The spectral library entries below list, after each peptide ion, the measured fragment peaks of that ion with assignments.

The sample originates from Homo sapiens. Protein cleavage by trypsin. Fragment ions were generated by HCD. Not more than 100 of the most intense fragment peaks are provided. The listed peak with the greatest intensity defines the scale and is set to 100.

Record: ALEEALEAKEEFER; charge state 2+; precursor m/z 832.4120
141.045/4
157.134/29 <a2>
160.043/15
162.632/4
173.462/20
175.120/14 <y1>
176.021/14
178.054/34
185.130/25 <b2>
210.027/40
212.042/8
215.140/7 <int. LE-CO>
229.357/5
243.136/19 <int. LE>
250.763/5
252.039/7
259.095/13 <int. EE>
262.142/8
312.123/7 <int. EEA-H2O>
314.174/21 <b3>
330.132/11 <int. EEA>
333.180/10
385.211/7 <int. ALEA>
397.211/7
401.171/8
410.026/15
443.219/21 <b4>
451.235/10 <y3>
464.222/11
467.053/9
514.255/27 <b5>
555.226/7
575.792/7 <y9++>
580.278/17 <y4>
611.319/19 <y10++>
627.347/9 <b6>
666.827/10 <y11-H2O++>
675.835/24 <y11++>
709.324/30 <y5>
710.308/8
731.357/11 <y12-H2O++>
731.849/6 <y12-NH3++>
740.360/37 <y12++>
796.884/11
797.399/13
823.903/6 <prec-NH3++>
837.415/39 <y6>
864.430/6
866.902/9
908.454/77 <y7>
979.471/6
987.968/11
1019.488/9 <y8-H2O>
1020.479/8 <y8-NH3>
1037.500/100 <y8>
1150.583/80 <y9>
1221.622/57 <y10>
1234.554/7
1350.671/30 <y11>
1351.649/13
1479.706/21 <y12>
Posterior probability: 0.99

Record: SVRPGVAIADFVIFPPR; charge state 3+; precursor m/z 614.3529
149.672/2
149.760/1
157.134/4
163.112/10
167.657/2
169.117/2
175.119/10 <y1>
178.054/4
185.116/3 <y3++>
185.166/2
187.070/2 <int. AD>
210.026/6
217.132/2
219.151/4 <int. FV-CO>
233.166/4 <int. IF-CO>
235.109/4 <int. DF-CO>
245.131/2 <int. FP>
247.146/2 <int. FV>
254.155/3
255.148/3 <y2-NH3>
261.160/4 <int. IF>
263.107/3 <int. DF>
272.173/7 <y2>
286.035/2
288.140/2
300.157/4 <int. IAD>
325.192/2 <b7-H2O++>
334.200/4 <b7++>
343.211/6 <b3>
351.215/4 <y3-H2O>
352.200/14 <y3-NH3>
369.176/3
369.226/57 <y3>
390.743/11 <b8++>
426.261/5 <b9++>
481.260/2
483.775/8 <b10++>
499.270/5 <y4-NH3>
516.296/77 <y4>
543.309/3
557.308/9 <b11++>
596.357/10 <b6>
606.844/4 <b12++>
624.339/4
629.382/100 <y5>
639.398/5 <a7>
667.393/51 <b7>
697.299/2
706.351/2
728.451/39 <y6>
752.482/8 <a8>
761.351/2
771.078/2
780.472/23 <b8>
823.516/2 <a9>
851.515/11 <b9>
875.517/19 <y7>
894.557/3
966.545/95 <b10>
990.545/18 <y8>
1061.587/12 <y9>
1065.489/4
1085.625/3
1113.611/39 <b11>
1113.861/3
1184.686/10 <a12>
1212.683/24 <b12>
1325.769/3 <b13>
1326.781/4 <b13 isotope>
1327.757/4 <y12-NH3>
1655.728/3
Posterior probability: 0.99

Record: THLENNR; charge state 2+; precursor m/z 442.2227
110.065/1
110.071/14 <immonium H>
112.087/1 <immonium R-NH3>
122.071/2
125.905/1
129.103/2
139.779/1
142.191/1
142.252/2
150.067/2
166.062/5
167.093/13
172.870/1
173.459/4
175.119/7 <y1>
185.092/6
185.108/1
193.109/2
195.088/15
204.078/4
211.120/5 <a2>
221.104/4 <b2-H2O>
222.088/9
223.156/5 <int. HL-CO>
239.115/33 <b2>
251.152/5 <int. HL>
313.669/2
352.199/6 <b3>
369.154/2
376.192/2
384.706/12
386.181/4 <y3-NH3>
391.701/27 <y6++>
403.207/9 <y3>
403.695/5
404.204/5
411.697/2
412.195/2
415.700/4
424.704/2
428.263/7
449.636/2
514.233/3
515.227/4 <y4-NH3>
532.165/3
532.250/33 <y4>
557.307/10
628.309/5 <y5-NH3>
645.335/100 <y5>
654.327/4
655.322/3
671.351/17
682.323/3
768.407/2
Posterior probability: 0.99